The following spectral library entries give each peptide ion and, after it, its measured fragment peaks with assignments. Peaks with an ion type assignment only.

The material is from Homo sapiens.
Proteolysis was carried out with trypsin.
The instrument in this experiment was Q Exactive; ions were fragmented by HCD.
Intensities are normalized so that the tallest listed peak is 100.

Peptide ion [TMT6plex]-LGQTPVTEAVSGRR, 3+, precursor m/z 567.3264
158.092 <6> y1-NH3
171.113 <4> internal AV
175.119 <47> y1
230.170 <100> tag ion
315.259 <12> a1
323.193 <20> y6(2+)
343.254 <12> b1
388.242 <4> y3
400.274 <13> b2
458.246 <11> y4-NH3
475.273 <6> y4
500.341 <8> a3
528.334 <52> b3
536.299 <7> y10(2+)
574.341 <13> y5
601.389 <8> a4
611.372 <21> b4-H2O
628.355 <7> y6-NH3
629.383 <68> b4
645.381 <7> y6
679.365 <5> y13(2+)
825.501 <12> b6
858.439 <15> y8-NH3
875.471 <14> y8
1054.566 <7> y10-NH3
Estimated probability: 99%

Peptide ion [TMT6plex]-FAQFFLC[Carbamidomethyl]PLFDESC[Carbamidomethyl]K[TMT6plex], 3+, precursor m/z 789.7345
120.081 <84> Imm-F
133.043 <22> Imm-C(cam)
183.149 <36> internal PL-CO
211.144 <24> internal PL
230.170 <83> tag ion
233.165 <6> internal FL-CO
235.108 <4> internal FD-CO
261.159 <4> internal FL
263.102 <6> internal FD
349.244 <7> a1
371.174 <16> internal LC[Carbamidomethyl]P
376.276 <37> y1
377.239 <19> b1
448.276 <27> b2
473.240 <10> internal PLFD
536.307 <32> y2
548.341 <9> a3
576.335 <81> b3
623.339 <42> y3
695.407 <21> a4
723.403 <100> b4
734.371 <13> y4-H2O
752.381 <32> y4
842.479 <19> a5
867.409 <35> y5
870.472 <82> b5
955.560 <8> a6
983.555 <38> b6
1014.477 <34> y6
1115.588 <8> a7
1127.561 <6> y7
1143.587 <18> b7
1224.612 <25> y8
Estimated probability: 99%